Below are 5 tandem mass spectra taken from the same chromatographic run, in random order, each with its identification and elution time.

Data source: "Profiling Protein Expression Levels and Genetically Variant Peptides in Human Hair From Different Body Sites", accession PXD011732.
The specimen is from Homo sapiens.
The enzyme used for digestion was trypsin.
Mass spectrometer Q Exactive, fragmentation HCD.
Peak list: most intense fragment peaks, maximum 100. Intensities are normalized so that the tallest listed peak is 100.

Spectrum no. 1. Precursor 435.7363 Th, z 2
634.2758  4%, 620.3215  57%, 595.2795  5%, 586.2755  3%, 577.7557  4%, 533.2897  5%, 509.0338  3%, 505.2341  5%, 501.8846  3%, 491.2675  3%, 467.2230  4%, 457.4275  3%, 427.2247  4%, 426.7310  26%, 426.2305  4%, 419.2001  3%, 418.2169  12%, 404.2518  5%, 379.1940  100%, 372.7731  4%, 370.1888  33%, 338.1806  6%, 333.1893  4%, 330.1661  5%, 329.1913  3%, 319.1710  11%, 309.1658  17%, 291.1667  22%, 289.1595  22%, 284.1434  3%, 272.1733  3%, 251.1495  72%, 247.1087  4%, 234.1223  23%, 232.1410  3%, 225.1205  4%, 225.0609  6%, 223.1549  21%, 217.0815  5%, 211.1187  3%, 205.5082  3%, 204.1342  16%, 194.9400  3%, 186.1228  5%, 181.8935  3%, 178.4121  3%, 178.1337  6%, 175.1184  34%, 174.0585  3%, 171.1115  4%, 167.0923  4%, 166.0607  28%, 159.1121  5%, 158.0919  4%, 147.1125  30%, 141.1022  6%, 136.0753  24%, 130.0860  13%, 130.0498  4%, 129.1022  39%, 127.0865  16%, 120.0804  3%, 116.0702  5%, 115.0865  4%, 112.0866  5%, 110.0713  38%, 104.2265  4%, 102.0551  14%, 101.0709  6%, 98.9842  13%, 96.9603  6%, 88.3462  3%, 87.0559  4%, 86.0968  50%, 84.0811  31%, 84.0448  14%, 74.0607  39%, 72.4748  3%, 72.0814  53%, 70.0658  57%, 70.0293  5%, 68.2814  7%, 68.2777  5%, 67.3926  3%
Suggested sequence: LHSEISGK
Probability correct: 99%
Assigned peaks: 84.04 Imm-E-H2O; 84.08 Imm-K-NH3; 86.10 Imm-L/I; 102.06 Imm-E; 110.07 Imm-H; 129.10 y1-H2O; 130.09 y1-NH3; 147.11 y1; 186.12 y2-H2O; 204.13 y2; 217.08 int. SE; 223.15 a2; 251.15 b2; 291.17 y3; 330.17 int. SEI; 338.18 b3; 370.19 y7-H2O(2+); 379.19 y7(2+); 404.25 y4; 426.73 parent-H2O(2+); 427.22 parent-NH3(2+); 467.22 b4; 533.29 y5; 620.32 y6
RT: 12.5 min

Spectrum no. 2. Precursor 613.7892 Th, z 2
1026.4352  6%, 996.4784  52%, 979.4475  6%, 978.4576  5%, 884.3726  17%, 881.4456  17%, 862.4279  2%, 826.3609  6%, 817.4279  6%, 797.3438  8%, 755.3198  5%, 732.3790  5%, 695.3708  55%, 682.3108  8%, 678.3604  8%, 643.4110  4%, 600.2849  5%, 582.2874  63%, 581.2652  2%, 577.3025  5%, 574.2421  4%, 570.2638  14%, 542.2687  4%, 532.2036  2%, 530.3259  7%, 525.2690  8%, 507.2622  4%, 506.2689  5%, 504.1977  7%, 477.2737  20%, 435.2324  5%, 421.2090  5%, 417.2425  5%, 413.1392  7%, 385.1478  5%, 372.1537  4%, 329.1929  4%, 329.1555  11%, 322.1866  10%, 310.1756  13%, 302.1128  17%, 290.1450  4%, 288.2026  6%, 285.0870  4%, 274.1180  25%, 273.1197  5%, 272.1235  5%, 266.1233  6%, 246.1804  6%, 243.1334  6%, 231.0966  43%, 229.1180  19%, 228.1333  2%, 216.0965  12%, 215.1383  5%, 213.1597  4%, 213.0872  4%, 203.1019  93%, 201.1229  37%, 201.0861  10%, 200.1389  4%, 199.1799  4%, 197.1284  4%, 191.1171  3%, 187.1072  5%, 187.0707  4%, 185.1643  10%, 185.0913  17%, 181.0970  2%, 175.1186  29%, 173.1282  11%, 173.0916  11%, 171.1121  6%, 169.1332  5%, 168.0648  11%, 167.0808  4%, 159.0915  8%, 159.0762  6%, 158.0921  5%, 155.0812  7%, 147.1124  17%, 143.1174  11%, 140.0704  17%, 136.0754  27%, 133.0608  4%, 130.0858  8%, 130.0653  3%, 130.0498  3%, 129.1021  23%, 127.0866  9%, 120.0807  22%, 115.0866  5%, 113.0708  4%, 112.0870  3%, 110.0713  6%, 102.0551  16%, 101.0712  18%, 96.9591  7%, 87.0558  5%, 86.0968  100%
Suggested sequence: TEN(deam)WIGSQYK
Probability correct: 99%
Assigned peaks: 86.10 Imm-L/I; 101.07 Imm-Q; 102.06 Imm-E; 129.10 y1-H2O; 130.09 y1-NH3; 136.08 Imm-Y; 143.12 int. IG-CO; 147.11 y1; 159.09 Imm-W; 171.11 int. IG; 203.10 a2; 213.09 b2-H2O; 216.10 int. SQ; 231.10 b2; 273.12 int. GSQ; 274.12 int. N(deam)W-CO; 302.11 int. N(deam)W; 310.18 y2; 421.21 y3-NH3; 525.27 y4; 532.20 b4; 582.29 y5; 695.37 y6; 881.45 y7; 978.46 y8-H2O; 979.45 y8-NH3; 996.48 y8
RT: 52.8 min

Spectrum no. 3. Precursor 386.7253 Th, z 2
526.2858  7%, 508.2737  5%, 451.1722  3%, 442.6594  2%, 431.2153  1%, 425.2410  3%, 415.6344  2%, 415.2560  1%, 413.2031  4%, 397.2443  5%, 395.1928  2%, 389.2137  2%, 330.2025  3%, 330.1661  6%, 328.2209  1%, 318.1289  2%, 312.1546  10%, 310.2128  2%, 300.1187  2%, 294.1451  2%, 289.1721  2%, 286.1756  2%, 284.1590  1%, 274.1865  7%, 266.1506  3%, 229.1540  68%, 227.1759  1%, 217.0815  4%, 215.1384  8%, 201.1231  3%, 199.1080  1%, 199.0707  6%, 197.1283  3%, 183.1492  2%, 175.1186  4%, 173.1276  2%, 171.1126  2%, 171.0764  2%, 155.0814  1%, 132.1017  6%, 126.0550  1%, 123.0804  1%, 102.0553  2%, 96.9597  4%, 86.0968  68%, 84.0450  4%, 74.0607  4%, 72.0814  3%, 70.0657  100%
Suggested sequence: TLETVPL
Probability correct: 85%
Other candidates: something unlisted (confidence 15%)
Assigned peaks: 70.07 Imm-P; 72.08 Imm-V; 74.06 a1; 84.05 Imm-E-H2O; 86.10 Imm-L/I; 102.06 Imm-E; 132.10 y1; 173.13 int. TV-CO; 197.13 b2-H2O; 201.12 int. TV; 215.14 b2; 229.15 y2; 310.21 y3-H2O; 312.15 int. ETV-H2O; 328.22 y3; 330.17 int. ETV; 526.29 b5-H2O
RT: 74.6 min

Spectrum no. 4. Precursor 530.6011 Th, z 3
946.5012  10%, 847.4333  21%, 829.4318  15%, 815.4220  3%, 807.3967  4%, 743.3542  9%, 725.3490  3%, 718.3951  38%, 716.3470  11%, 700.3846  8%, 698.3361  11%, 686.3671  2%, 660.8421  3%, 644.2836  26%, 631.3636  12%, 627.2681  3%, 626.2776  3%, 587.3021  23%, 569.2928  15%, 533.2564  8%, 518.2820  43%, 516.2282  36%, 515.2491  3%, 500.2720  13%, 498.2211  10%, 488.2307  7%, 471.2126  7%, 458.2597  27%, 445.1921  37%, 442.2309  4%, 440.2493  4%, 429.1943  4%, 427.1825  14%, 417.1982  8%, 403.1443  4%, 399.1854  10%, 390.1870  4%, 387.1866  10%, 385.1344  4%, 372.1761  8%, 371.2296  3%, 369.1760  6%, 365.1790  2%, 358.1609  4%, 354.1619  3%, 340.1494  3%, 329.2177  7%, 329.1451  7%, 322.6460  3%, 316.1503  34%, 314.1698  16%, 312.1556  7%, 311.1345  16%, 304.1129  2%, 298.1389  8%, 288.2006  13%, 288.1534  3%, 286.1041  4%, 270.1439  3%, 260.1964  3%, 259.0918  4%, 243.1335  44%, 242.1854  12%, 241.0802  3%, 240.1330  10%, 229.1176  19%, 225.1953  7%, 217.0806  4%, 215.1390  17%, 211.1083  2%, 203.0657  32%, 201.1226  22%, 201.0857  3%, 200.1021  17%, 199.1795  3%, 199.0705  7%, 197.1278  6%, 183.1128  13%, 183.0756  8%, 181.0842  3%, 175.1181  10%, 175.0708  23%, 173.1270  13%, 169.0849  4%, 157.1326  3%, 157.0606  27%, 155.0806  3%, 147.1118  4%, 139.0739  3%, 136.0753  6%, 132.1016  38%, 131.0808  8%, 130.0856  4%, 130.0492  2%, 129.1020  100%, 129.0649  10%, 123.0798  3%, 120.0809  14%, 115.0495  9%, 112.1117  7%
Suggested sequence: SDLEAQVESLKEEL
Probability correct: 99%
Assigned peaks: 132.10 y1; 173.13 int. SL-CO; 175.07 a2; 183.08 int. EA-H2O; 183.11 int. SL-H2O; 199.07 int. ES-H2O; 200.10 int. AQ; 201.09 int. EA; 201.12 int. SL; 203.07 b2; 217.08 int. ES; 229.12 int. DL; 241.08 int. EE-H2O; 242.19 int. LK; 243.13 y2-H2O; 259.09 int. EE; 288.15 a3; 298.14 b3-H2O; 311.13 int. EAQ-H2O; 314.17 int. LEA; 316.15 b3; 329.15 int. EAQ; 329.22 int. SLK; 340.15 int. DLE-H2O; 358.16 int. DLE; 369.18 int. KEE-H2O; 371.23 int. LKE; 372.18 y3-H2O; 387.19 int. KEE; 390.19 y3; 417.20 a4; 427.18 b4-H2O; 429.19 int. DLEA; 442.23 int. LEAQ; 445.19 b4; 458.26 int. ESLK; 488.23 a5; 498.22 b5-H2O; 500.27 y4-H2O; 516.23 b5; 518.28 y4; 626.28 b6-H2O; 631.36 y5; 644.28 b6; 700.38 y6-H2O; 718.40 y6; 725.35 b7-H2O; 743.35 b7; 829.43 y7-H2O; 847.43 y7; 946.50 y8
RT: 91.7 min

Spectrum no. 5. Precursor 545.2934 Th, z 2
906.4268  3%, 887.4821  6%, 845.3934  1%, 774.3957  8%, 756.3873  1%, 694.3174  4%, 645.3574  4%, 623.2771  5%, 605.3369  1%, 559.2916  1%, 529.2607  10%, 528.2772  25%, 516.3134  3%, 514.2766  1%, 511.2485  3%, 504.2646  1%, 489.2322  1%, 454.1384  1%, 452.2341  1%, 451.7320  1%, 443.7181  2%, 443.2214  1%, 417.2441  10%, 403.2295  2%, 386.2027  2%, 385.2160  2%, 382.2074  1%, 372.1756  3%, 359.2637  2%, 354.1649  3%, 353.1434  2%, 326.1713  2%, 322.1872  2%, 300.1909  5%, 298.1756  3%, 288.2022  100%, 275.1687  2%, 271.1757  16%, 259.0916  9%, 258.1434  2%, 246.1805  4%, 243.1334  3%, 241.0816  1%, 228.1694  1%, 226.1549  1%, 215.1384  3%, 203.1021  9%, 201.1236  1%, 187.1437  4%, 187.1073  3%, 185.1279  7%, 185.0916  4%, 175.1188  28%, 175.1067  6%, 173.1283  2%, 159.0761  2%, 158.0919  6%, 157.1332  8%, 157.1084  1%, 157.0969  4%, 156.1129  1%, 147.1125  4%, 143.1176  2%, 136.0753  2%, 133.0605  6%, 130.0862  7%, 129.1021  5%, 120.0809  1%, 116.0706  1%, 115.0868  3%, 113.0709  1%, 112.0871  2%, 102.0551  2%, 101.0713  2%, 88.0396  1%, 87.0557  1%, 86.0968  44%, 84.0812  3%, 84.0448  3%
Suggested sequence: TTIEELQQK
Probability correct: 99%
Assigned peaks: 84.04 Imm-E-H2O; 84.08 Imm-K-NH3; 86.10 Imm-L/I; 101.07 Imm-Q; 102.06 Imm-E; 129.10 y1-H2O; 130.09 y1-NH3; 147.11 y1; 175.11 a2; 185.09 b2-H2O; 203.10 b2; 258.14 y2-NH3; 275.17 y2; 298.18 b3-H2O; 354.16 int. IEE-H2O; 372.18 int. IEE; 385.22 y3-H2O; 386.20 y3-NH3; 403.23 y3; 516.31 y4; 645.36 y5; 756.39 y6-H2O; 774.40 y6; 887.48 y7
RT: 36.8 min